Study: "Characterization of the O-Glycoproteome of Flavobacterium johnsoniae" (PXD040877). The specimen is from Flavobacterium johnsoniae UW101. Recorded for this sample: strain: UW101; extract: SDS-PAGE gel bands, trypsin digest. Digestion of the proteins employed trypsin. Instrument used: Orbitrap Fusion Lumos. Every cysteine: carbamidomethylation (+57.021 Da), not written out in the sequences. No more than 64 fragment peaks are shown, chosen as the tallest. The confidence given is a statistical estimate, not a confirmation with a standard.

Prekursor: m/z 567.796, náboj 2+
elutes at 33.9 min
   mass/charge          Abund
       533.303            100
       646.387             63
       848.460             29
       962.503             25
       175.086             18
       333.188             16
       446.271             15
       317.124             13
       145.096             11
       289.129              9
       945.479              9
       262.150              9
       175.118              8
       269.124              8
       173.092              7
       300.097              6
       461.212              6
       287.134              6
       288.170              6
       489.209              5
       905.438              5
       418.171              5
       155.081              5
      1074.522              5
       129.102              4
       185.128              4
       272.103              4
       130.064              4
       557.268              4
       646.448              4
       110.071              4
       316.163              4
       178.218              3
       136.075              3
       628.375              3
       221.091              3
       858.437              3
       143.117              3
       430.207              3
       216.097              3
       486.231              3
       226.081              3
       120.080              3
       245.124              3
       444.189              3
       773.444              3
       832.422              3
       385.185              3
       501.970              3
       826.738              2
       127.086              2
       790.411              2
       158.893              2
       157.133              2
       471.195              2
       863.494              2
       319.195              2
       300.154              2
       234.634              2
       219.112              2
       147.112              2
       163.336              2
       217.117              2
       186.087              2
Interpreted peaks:
- 175.118: y1 +R
- 262.150: y2 +S
- 333.188: y3 +A
- 446.271: y4 +I
- 533.303: y5 +S
- 646.387: y6 +L
- 848.460: y7 +W[Oxidation]
- 962.503: y8 +N
- 173.092: b2 +AT
- 287.134: b3 +N
- 489.209: b4 +W[Oxidation]
- 245.124: y2-NH3
- 316.163: y3-NH3
- 628.375: y6-H2O
- 945.479: y8-NH3
- 155.081: b2-H2O
- 269.124: b3-H2O
- 471.195: b4-H2O
- 145.096: a2
- 461.212: a4
- 157.133: internal IA-CO
- 185.128: internal IA
- 216.097: internal TN
- 289.129: internal NW[Oxidation]-CO
- 317.124: internal NW[Oxidation]
- 418.171: internal TNW[Oxidation]
- 430.207: internal NW[Oxidation]L
Peptide candidates:
  ATNW[Oxidation]LSIASR | strong, 90%
Modifications: oxidation on W4; Chemical formula: C49H79N15O16; Monoisotopic mass: 1133.5829 Da; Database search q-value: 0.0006; Organism: Flavobacterium johnsoniae; Neutral mass: 1133.577 Da; Order taken from the database: A1-T2